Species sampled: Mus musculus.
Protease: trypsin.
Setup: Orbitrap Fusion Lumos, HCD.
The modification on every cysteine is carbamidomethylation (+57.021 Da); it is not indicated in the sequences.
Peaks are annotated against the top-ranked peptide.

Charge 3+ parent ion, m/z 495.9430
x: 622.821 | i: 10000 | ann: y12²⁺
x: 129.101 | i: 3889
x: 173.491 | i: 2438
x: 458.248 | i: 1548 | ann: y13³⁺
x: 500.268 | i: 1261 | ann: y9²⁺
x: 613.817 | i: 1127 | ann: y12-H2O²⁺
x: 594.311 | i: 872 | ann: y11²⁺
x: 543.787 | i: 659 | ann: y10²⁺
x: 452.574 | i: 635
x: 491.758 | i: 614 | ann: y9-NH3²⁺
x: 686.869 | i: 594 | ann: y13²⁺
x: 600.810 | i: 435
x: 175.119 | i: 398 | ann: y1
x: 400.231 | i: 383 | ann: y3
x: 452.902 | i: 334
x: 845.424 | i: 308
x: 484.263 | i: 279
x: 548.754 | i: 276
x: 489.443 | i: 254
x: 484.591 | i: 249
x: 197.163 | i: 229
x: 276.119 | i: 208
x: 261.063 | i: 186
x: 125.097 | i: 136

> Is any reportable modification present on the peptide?
No modifications to list.

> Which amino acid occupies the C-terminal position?
R, that is, arginine.

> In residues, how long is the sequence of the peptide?
Peptide length = 14 residues.

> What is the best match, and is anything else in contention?
LKGTSPSSATRPQR, 0.99